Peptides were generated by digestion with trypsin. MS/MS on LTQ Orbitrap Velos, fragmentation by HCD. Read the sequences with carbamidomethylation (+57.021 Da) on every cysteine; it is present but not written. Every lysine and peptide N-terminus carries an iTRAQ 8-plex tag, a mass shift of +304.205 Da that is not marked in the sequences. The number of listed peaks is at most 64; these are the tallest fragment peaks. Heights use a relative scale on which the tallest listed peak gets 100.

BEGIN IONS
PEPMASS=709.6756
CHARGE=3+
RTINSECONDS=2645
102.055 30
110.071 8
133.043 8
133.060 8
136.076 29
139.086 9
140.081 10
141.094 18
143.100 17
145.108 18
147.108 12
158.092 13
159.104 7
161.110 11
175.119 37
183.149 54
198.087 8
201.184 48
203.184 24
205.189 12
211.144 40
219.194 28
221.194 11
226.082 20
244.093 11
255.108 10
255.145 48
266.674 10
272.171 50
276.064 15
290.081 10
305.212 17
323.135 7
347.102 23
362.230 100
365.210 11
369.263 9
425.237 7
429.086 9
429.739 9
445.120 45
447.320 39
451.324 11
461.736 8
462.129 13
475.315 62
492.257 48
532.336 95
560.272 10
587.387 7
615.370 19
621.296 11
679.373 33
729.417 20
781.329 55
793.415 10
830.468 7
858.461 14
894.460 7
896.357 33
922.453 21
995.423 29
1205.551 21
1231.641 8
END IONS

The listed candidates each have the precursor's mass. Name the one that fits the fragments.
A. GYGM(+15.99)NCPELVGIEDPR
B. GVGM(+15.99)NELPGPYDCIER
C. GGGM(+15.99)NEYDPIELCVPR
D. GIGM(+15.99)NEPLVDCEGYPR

Answer D: GIGM(+15.99)NEPLVDCEGYPR. For the b and y ions, the match counts are 3 for A, 2 for B, 4 for C and 15 for D.

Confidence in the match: 99%
Annotation: 362.230 [b1]; 532.336 [b3]; 475.315 [b2]; 781.329 [y6]; 183.149 [internal PL-CO]; 272.171 [y2]; 255.145 [y2-NH3]; 492.257 [y4]; 211.144 [internal PL]; 447.320 [a2]; 175.119 [y1]; 896.357 [y7]; 679.373 [b4]; 102.055 [imm(E)]; 995.423 [y8]; 136.076 [imm(Y)]; 347.102 [internal CEG]; 922.453 [b6]; 1205.551 [y10]; 729.417 [b5-CH4SO]; 226.082 [internal NE-H2O]; 615.370 [b4-CH4SO]; 305.212 [tag ion]; 276.064 [internal DC]; 858.461 [b6-CH4SO]; 158.092 [y1-NH3]; 462.129 [internal DCEG]; 621.296 [y5]; 244.093 [internal NE]; 793.415 [b5]; 290.081 [internal CE]; 1231.641 [b9]; 133.043 [imm(C(cam))]; 425.237 [internal PLVD]; 894.460 [a6]